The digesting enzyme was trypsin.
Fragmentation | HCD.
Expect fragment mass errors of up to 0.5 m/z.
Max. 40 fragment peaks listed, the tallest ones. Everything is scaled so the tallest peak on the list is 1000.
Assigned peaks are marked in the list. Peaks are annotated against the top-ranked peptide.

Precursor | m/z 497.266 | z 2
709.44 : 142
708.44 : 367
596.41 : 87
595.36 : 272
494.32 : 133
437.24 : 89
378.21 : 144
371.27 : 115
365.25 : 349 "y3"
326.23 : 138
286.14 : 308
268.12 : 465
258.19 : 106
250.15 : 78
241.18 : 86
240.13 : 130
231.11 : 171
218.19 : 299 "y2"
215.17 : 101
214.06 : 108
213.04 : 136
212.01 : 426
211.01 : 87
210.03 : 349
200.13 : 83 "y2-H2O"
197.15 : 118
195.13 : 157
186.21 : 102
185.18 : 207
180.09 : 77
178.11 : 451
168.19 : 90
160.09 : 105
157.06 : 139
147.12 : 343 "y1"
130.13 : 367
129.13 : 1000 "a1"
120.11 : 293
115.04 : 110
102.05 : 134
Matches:
  RSQTRM[Oxidation]AK: 60%